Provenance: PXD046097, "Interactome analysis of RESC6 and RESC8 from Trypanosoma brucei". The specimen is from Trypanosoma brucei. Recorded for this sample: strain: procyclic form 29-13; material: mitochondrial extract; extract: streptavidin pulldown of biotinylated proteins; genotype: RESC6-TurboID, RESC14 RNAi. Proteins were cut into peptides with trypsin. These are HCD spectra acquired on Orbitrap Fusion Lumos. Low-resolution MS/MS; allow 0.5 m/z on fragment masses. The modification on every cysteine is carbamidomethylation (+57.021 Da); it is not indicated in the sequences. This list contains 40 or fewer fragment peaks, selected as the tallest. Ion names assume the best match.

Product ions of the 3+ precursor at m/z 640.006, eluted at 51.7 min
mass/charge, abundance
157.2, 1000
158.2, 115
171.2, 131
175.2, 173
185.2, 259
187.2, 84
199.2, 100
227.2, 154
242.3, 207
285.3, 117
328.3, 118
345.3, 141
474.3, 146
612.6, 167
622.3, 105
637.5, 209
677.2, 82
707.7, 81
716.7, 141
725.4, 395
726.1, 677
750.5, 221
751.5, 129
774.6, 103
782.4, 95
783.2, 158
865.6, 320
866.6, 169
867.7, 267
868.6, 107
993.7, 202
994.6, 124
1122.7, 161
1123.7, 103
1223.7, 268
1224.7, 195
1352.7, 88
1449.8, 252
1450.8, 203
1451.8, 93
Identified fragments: a2 or y1-18 = 157.2, y1 = 175.2, b2 = 185.2, b3 = 242.3, y3-17 = 328.3, y3 = 345.3, y4 = 474.3, y10^2 = 612.6, y5 = 637.5, y11^2 = 677.2, y12-18^2 = 716.7, y12^2 = 725.4, y6 = 750.5, y6 13C = 751.5, y13^2 = 782.4, y7 = 865.6, y7 13C = 866.6, y15^2 = 867.7, y8 = 993.7, y8 13C = 994.6, y9 = 1122.7, y9 13C = 1123.7, y10 = 1223.7, y10 13C = 1224.7, y11 = 1352.7, y12 = 1449.8, y12 13C = 1450.8
Leading candidate: AIGLNPETEKDIYEAVR
Confidence: 99%
Chemical formula: C84H136N22O29 | Share of listed intensity explained: 74% | Bond coverage: 14 of 16 | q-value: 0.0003 | From protein: Phosphoenolpyruvate carboxykinase (ATP), glycosomal (P13735) | Residues: 262-278 | Species: Trypanosoma brucei | Measured neutral mass: 1916.996 Da